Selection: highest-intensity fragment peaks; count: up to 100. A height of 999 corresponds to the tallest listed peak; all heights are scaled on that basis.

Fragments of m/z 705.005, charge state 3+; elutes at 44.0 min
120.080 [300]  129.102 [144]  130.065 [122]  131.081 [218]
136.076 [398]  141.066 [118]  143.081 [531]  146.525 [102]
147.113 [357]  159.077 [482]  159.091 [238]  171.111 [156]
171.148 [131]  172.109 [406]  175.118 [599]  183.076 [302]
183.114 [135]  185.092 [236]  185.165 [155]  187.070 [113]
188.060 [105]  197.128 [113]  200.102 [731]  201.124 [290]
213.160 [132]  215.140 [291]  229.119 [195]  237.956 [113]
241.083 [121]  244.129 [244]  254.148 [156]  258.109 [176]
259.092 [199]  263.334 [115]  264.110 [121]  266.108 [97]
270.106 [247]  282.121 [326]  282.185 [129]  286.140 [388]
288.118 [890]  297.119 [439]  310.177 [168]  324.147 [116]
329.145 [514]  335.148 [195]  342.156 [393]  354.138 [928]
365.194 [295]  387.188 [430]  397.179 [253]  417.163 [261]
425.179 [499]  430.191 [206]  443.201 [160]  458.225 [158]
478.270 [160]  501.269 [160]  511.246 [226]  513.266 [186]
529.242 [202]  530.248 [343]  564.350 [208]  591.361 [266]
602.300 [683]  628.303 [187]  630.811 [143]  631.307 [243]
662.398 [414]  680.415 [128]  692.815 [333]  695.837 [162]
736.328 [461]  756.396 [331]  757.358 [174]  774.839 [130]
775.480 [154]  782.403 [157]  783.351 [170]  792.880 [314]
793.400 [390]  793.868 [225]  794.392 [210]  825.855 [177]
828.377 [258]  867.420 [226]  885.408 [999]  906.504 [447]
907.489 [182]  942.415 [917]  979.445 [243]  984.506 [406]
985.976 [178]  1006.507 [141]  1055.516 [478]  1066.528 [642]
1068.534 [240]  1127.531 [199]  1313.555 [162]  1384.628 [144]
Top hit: AATGEVISAEELGGAEVH(cam)C(cam)R
How sure: more likely than not, 70%
Other possibilities: another sequence or form - less likely, 30%
Measured neutral mass: 2111.993 Da
Peaks accounted for:
y7 885.408
y8 942.415
internal TGE 288.118
y1 175.118
b2 143.081
y9 1055.516
y13(2+) 736.328
internal TGEV 387.188
internal GEV 286.140
y12(2+) 692.815
y14(2+) 792.880
internal SAEE 417.163
y6 828.377
internal TGE-18 270.106
b3 244.129
b6-18 511.246
b5 430.191
y2 335.148
y4 628.303
y18(2+) 985.976
internal GAE 258.109
y7(2+) 443.201
b9-18 782.403
y12 1384.628

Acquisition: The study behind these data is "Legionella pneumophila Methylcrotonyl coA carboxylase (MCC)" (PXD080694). Species in the dataset: Legionella pneumophila subsp. pneumophila and Legionella pneumophila subsp. pneumophila str. Philadelphia 1. Sample conditions: strain: Philadelphia 1 (ATCC 33152); extract: StrepXT affinity purification, SDS-PAGE gel band. For digestion, trypsin was used. Instrument for these spectra: Orbitrap Exploris 240.